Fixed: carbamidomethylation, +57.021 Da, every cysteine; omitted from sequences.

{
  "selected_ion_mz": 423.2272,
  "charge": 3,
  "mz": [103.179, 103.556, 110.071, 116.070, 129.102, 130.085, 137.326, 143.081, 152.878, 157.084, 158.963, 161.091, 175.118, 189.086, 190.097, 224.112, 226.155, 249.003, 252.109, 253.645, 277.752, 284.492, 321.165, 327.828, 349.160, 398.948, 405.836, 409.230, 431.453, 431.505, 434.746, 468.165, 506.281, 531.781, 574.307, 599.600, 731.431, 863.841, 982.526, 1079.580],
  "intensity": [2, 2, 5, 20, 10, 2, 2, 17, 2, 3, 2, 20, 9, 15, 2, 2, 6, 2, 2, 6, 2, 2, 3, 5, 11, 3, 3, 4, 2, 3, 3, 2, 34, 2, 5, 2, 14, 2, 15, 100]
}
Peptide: STPGGHPKPPHR 99%
Modified residues: none | Elemental formula: C55H86N20O15 | Calculated mass: 1266.6582 Da | Mass error: +1.3 ppm | Share of listed intensity explained: 72% | Cleavages seen: 7 of 11 | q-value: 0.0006 | From protein: Splicing factor, proline- and glutamine-rich (SFPQ, P23246) | Residues: 225-236 | Precursor neutral mass: 1266.660 Da | Stretches of unproven order: S1-T2, P7-K8, P10-H11
Peak annotations: 1079.580 y10; 506.281 y4; 161.091 a2; 189.086 b2; 982.526 y9; 731.431 y6; 349.160 internal PGGH; 175.118 y1; 226.155 internal PK; 253.645 y4(2+); 574.307 internal PGGHPK; 110.071 imm. H; 409.230 y3; 434.746 y7(2+); 531.781 y10-17(2+); 252.109 internal GGH

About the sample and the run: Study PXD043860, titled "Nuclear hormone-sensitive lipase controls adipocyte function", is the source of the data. The specimen is from Homo sapiens. The enzyme used for digestion was trypsin. The instrument was Q Exactive. Peaks come from MaxQuant's processed lists, in which most multiply charged fragments are given as 1+.